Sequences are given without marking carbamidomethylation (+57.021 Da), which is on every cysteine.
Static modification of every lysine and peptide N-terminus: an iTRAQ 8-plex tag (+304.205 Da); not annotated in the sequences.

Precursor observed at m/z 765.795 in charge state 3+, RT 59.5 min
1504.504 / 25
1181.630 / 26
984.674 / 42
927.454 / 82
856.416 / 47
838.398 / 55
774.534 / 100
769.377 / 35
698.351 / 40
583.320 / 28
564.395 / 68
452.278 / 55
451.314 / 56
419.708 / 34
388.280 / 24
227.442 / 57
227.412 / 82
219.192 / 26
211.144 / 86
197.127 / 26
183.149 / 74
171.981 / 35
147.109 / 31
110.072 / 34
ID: FMDASALTGIPLPLIK 0.90
Mods: only the fixed ones
Intensity explained: 66%
Bonds covered: 10 of 15
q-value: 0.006
Source protein: Cyclin-dependent kinase 2 (CDK2, A0A452DTW9)
Position in protein: 90-105
Species: Capra hircus
Neutral mass: 2294.363 Da
Stretches of unproven order: L7-I10, P11-L12, P13-L14
Identified fragments:
183.149,int. IP-CO
211.144,int. IP
451.314,y1
452.278,b1
564.395,y2
583.320,b2
698.351,b3
769.377,b4
774.534,y4
838.398,b5-H2O
856.416,b5
927.454,b6
984.674,y6

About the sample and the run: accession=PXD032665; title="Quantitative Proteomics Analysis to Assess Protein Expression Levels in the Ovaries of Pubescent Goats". Material from Capra hircus was analysed. Experimental condition: strain: Anhui white goat; material: ovary; itraq mix: prepubertal and pubertal ovaries. The protease used was trypsin. The experiment used Q Exactive HF as its mass spectrometer.